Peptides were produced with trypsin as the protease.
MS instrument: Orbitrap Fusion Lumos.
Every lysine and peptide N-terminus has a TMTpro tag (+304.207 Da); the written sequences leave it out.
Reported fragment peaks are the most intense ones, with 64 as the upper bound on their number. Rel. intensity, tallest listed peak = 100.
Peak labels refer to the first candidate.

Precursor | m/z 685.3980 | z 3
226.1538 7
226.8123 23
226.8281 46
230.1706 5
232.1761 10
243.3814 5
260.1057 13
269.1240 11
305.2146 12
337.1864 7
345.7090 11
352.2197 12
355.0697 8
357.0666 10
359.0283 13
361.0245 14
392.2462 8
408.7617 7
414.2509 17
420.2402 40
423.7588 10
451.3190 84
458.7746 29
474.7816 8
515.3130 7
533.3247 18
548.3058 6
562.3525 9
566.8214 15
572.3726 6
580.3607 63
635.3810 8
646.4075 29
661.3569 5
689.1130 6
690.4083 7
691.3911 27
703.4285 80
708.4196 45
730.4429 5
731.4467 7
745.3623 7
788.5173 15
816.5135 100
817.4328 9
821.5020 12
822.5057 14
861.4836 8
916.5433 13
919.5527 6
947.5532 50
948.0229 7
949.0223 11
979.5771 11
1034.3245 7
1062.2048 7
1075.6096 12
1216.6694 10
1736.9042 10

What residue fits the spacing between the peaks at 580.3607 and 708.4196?
Taking the difference yields 128.0589, in agreement with glutamine (Q), residue mass 128.0586.

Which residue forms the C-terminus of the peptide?
It is lysine (K).

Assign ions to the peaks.
451.3190 [y1]; 580.3607 [y2]; 708.4196 [y3]; 821.5020 [y4]; 979.5771 [y6]; 420.2402 [b1]; 533.3247 [b2]; 646.4075 [b3]; 703.4285 [b4]; 816.5135 [b5]; 947.5532 [b6]; 1075.6096 [b7]; 562.3525 [y2-18]; 690.4083 [y3-18]; 691.3911 [y3-17]; 345.7090 [y3-18(2+)]; 515.3130 [b2-18]; 392.2462 [a1]; 788.5173 [a5]; 919.5527 [a6]; 260.1057 [int MQ]; 305.2146 [cleaved tag]

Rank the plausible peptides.
N[Deamidated]LLGLMQGTLQEK
Est. probability: 99%
Runners-up: -

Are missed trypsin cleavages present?
Zero.

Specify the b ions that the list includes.
b1, b2, b3, b4, b5, b6 and b7.

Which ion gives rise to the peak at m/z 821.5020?
The peak at m/z 821.5020 is y4: the last 4 residues (LQEK), charge 1+.